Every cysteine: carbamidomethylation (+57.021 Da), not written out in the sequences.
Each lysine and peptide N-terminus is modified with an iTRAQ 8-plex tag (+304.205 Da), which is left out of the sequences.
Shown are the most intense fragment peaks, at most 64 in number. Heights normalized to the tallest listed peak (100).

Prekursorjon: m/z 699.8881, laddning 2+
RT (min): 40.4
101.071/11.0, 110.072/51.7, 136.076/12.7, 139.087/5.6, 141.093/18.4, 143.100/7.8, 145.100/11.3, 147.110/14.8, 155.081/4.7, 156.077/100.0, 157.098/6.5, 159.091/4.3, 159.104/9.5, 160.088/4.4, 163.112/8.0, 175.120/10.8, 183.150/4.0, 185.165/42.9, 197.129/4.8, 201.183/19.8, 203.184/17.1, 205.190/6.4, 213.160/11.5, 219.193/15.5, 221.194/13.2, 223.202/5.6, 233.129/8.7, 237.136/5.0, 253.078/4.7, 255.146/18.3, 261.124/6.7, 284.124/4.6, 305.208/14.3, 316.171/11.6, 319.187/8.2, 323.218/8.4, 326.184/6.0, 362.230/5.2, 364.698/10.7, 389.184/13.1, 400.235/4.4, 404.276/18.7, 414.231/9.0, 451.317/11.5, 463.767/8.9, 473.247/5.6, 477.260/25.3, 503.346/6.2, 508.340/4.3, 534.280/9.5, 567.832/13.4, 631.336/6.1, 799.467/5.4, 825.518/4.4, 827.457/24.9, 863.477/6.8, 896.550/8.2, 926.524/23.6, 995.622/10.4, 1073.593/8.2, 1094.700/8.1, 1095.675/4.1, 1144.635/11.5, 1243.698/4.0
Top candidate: GDGPPVVFAVH
Match confidence: high, 99%
Next best: none close
Mods: only the fixed ones
Chemical formula: C58[13C]7H99N16[15N]O17
Calculated monoisotopic mass: 1397.7610 Da
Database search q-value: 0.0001
Protein: Zinc finger FYVE domain-containing protein 9 (C7M84_018365, A0A3R7NQ21)
Residues: 3-13
Organism: Penaeus vannamei
Neutral mass: 1397.762 Da
Stretches of unproven order: P5-V6
Peak annotations: 156.077 [y1], 255.146 [y2], 326.184 [y3], 473.247 [y4], 362.230 [b1], 477.260 [b2], 534.280 [b3], 631.336 [b4], 827.457 [b6], 926.524 [b7], 1073.593 [b8], 1144.635 [b9], 1243.698 [b10], 237.136 [y2-H2O], 110.072 [H immonium]

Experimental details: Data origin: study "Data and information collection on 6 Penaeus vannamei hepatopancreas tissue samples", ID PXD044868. The specimen is from Penaeus vannamei. Shrimp (Penaeus vannamei) were injected with dsRNA against interferon regulatory factor (PvIRF) or control EGFP dsRNA, then infected with white spot syndrome virus 12 h later. Hepatopancreas was collected 12 h after infection, pooled into three subgroups per group, and profiled by iTRAQ quantitative proteomics. Sample details: material: hepatopancreas; treatment: white spot syndrome virus infection; time: 12 h post infection. Digestion of the proteins employed trypsin. Acquired on Q Exactive HF.